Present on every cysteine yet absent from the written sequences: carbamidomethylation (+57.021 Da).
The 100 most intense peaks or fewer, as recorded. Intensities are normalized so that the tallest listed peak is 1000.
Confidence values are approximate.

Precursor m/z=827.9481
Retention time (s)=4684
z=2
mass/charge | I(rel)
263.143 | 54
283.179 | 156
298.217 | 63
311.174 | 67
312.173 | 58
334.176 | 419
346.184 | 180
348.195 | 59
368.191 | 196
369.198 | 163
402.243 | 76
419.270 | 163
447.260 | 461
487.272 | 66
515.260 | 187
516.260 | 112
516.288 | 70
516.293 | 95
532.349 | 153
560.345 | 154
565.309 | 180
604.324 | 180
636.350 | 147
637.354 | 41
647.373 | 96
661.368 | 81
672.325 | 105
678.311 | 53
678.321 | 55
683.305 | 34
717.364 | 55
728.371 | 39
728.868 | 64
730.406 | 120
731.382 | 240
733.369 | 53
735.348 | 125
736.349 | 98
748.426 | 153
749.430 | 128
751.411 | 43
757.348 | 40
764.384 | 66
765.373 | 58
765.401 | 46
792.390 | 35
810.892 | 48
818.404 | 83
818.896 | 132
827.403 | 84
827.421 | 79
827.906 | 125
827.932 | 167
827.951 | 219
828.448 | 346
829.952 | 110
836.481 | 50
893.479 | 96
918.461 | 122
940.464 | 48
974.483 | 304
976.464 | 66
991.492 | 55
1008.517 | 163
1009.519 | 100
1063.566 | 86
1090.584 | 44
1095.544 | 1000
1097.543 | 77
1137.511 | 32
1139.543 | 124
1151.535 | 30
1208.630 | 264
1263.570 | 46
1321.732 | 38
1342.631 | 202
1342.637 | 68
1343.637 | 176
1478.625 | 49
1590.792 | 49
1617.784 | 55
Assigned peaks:
m/z 263.143: b2
m/z 334.176: b3
m/z 402.243: y3
m/z 447.260: b4
m/z 532.349: a5
m/z 560.345: b5
m/z 565.309: y4
m/z 636.350: y5
m/z 637.354: y5 13C
m/z 647.373: b6
m/z 661.368: y12(2+)
m/z 893.479: y8
m/z 991.492: y9-17
m/z 1008.517: y9
m/z 1009.519: y9 13C
m/z 1090.584: b11
m/z 1095.544: y10
m/z 1208.630: y11
m/z 1321.732: y12
Interpretation: YVALISN(deam)GSIAYINR
Probability: 0.98
Molecular formula: C75H119N19O23
Calculated mass: 1653.8726 Da
Matched intensity: 36%
Observed mass: 1653.882 Da

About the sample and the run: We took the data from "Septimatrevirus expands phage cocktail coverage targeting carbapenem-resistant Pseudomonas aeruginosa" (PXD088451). The proteins were cleaved with trypsin. Measurements were performed with timsTOF HT as the instrument.